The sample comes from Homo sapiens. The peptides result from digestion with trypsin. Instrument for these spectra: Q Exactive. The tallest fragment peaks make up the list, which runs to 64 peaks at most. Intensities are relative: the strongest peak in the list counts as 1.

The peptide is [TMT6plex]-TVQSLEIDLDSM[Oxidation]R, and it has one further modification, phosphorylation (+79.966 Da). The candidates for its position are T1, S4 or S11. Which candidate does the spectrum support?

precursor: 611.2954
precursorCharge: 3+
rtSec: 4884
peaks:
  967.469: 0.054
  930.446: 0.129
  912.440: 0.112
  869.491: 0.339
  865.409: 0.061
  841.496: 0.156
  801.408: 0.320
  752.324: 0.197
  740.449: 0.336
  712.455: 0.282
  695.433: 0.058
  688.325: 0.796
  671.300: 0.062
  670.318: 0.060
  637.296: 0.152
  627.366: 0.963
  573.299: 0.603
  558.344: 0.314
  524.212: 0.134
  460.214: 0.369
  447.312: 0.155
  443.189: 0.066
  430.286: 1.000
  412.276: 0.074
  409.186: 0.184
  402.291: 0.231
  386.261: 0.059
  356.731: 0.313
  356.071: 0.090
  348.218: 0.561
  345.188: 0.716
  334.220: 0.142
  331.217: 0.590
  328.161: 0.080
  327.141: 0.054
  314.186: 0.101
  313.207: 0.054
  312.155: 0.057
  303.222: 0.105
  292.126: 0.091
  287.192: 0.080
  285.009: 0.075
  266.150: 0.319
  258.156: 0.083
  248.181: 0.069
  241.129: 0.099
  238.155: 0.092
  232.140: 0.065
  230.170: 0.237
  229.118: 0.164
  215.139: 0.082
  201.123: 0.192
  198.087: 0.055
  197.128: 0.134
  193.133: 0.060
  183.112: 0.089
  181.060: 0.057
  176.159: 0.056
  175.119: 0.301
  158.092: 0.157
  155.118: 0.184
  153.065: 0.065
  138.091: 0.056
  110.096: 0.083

A fit to b1 at 331.217, b2 at 430.286 and b3 at 558.344 is obtained with S4 and not with T1. S4, not S11, is consistent with y3 at 409.186, y5 at 637.296 and y6 at 752.324. Assigned site S4: [TMT6plex]-TVQS[Phospho]LEIDLDSM[Oxidation]R.

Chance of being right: 99%
Ion assignments: 153.065 y2-NH3++ | 158.092 y1-NH3 | 175.119 y1 | 201.123 internal ID-CO | 229.118 internal ID | 230.170 whole tag | 258.156 y2-CH4SO | 303.222 a1 | 331.217 b1 | 345.188 y3-CH4SO | 402.291 a2 | 409.186 y3 | 412.276 b2-H2O | 430.286 b2 | 460.214 y4-CH4SO | 524.212 y4 | 558.344 b3 | 573.299 y5-CH4SO | 627.366 b4-H3PO4 | 637.296 y5 | 688.325 y6-CH4SO | 740.449 b5-H3PO4 | 752.324 y6 | 801.408 y7-CH4SO | 865.409 y7 | 869.491 b6-H3PO4 | 930.446 y8-CH4SO | 967.469 b6